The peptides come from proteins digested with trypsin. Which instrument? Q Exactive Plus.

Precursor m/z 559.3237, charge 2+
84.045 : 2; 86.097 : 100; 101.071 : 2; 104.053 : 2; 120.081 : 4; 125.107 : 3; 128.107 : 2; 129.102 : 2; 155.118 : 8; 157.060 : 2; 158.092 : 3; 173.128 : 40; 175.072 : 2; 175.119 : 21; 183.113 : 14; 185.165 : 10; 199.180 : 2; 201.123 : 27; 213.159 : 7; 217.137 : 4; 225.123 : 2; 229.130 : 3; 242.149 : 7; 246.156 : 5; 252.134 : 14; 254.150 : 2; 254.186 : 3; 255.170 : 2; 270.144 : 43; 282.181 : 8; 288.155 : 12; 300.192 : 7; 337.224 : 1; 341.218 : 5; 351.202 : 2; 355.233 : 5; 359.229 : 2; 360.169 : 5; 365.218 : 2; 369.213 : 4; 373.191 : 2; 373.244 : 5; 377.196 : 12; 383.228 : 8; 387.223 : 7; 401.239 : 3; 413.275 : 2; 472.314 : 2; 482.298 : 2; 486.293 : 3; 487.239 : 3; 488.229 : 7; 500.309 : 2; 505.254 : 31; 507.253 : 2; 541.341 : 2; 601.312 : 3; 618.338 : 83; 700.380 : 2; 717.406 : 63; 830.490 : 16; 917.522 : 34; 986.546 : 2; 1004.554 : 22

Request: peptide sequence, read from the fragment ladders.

From precursor m/z 559.3237 and charge 2+, the neutral mass comes to 1116.633 Da.

y-ion series, C-terminus onward, starting at 19.018 (water plus a proton):
y1 175.119: +156.101 = R
y2 246.156: +71.037 = A
y3 377.196: +131.040 = M
y4 505.254: +128.058 = Q
y5 618.338: +113.084 = L/I
y6 717.406: +99.068 = V
y7 830.490: +113.084 = L/I
y8 917.522: +87.032 = S
y9 1004.554: +87.032 = S
MH+ minus the last y ion: 113.09 = L/I

b series, N-terminal end first, starting from the mass of a proton (1.007):
b2 201.123: +200.116 = a gap, perhaps L/I + S, or T + V
b3 288.155: +87.032 = S
b4 401.239: +113.084 = L/I
b5 500.309: +99.070 = V

LSSLVIQMAR is the matched peptide, and its calculated mass is 1116.633 Da. These steps cannot tell L from I.

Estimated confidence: 0.99
Peak annotations:
immonium Q-NH3	84.05
immonium L/I	86.10
immonium Q	101.07
immonium M	104.05
int SS-H2O	157.06
y1-NH3	158.09
a2	173.13
int SS	175.07
y1	175.12
b2-H2O	183.11
int LV-CO	185.17
b2	201.12
int LV	213.16
y2-NH3	229.13
int IQ	242.15
y2	246.16
b3-H2O	270.14
int SLV-H2O	282.18
b3	288.16
int SLV	300.19
int VIQ	341.22
y3-NH3	360.17
int IQM	373.19
a4	373.24
y3	377.20
b4-H2O	383.23
int SSLV	387.22
b4	401.24
int SLVI	413.28
a5	472.31
b5-H2O	482.30
y4-NH3	488.23
b5	500.31
y4	505.25
y5-NH3	601.31
y5	618.34
y6-NH3	700.38
y6	717.41
y7	830.49
y8	917.52
y9-H2O	986.55
y9	1004.55